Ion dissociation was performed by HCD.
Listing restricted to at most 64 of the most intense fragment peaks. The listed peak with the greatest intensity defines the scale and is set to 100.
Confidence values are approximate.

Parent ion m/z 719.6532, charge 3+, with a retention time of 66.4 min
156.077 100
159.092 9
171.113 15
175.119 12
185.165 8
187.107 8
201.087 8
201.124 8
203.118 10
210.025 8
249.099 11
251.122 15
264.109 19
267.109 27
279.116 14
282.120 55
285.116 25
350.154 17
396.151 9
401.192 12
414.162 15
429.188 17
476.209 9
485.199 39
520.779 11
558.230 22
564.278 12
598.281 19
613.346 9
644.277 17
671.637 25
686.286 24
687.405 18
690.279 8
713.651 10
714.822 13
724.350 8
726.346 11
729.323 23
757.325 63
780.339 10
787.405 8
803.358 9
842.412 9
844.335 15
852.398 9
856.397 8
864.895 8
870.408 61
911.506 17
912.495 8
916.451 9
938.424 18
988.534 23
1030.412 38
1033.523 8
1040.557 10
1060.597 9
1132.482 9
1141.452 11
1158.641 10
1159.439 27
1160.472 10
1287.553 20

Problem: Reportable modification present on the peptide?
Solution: Negative.

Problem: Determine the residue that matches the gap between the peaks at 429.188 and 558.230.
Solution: The spacing of 129.042 matches glutamate (E), whose residue mass is 129.043.

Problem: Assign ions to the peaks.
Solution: y1 at 156.077 | internal-AE at 201.087 | b3-H2O at 264.109 | y2-H2O at 267.109 | b3 at 282.120 | y2 at 285.116 | y3-H2O at 396.151 | a4 at 401.192 | y3 at 414.162 | b4 at 429.188 | y4 at 485.199 | b5 at 558.230 | b10++ at 564.278 | y5 at 598.281 | y11++ at 644.277 | y17+++ at 671.637 | b6 at 686.286 | prec-H2O+++ at 713.651 | b13++ at 714.822 | y6 at 729.323 | b7 at 757.325 | b14++ at 780.339 | a8 at 842.412 | b8-H2O at 852.398 | y15++ at 864.895 | b8 at 870.408 | y16++ at 938.424 | y9 at 1030.412 | y10-H2O at 1141.452 | y11 at 1287.553

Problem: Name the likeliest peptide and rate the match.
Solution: SGHFEQAIKEGEDMIAEEH
Est. probability: 99%